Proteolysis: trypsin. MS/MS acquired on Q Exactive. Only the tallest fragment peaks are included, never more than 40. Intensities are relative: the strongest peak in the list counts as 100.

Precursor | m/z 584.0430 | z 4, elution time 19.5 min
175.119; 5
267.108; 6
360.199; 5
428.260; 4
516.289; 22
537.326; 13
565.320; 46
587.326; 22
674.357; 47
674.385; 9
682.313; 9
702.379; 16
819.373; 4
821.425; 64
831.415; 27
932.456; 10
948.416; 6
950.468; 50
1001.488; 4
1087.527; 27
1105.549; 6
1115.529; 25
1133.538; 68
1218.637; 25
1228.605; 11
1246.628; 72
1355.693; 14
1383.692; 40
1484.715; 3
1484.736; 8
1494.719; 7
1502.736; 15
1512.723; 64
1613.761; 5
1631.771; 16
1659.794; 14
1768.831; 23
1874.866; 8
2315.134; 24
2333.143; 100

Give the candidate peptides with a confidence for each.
{"RLTGHHETSNIHEFSAGVANR": "very high"}

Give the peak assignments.
175.12 [y1], 267.11 [internal HE], 360.20 [y3], 428.26 [b4], 516.29 [y5], 537.33 [a5], 565.32 [b5], 587.33 [y6], 674.36 [y7], 674.39 [a6], 702.38 [b6], 821.43 [y8], 831.42 [b7], 950.47 [y9], 1001.49 [b9-H2O], 1087.53 [y10], 1105.55 [a10], 1115.53 [b10-H2O], 1133.54 [b10], 1218.64 [a11], 1228.61 [b11-H2O], 1246.63 [b11], 1355.69 [a12], 1383.69 [b12], 1484.72 [y14-H2O], 1484.74 [a13], 1494.72 [b13-H2O], 1502.74 [y14], 1512.72 [b13], 1613.76 [y15-H2O], 1631.77 [y15], 1659.79 [b14], 1768.83 [y16], 2333.14 [prec]

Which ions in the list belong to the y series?
y1, y3, y5, y6, y7, y8, y9, y10, y14, y15 and y16.

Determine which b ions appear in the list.
b4, b5, b6, b7, b10, b11, b12, b13 and b14.

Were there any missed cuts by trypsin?
The enzyme failed to cut after R1, giving a count of 1.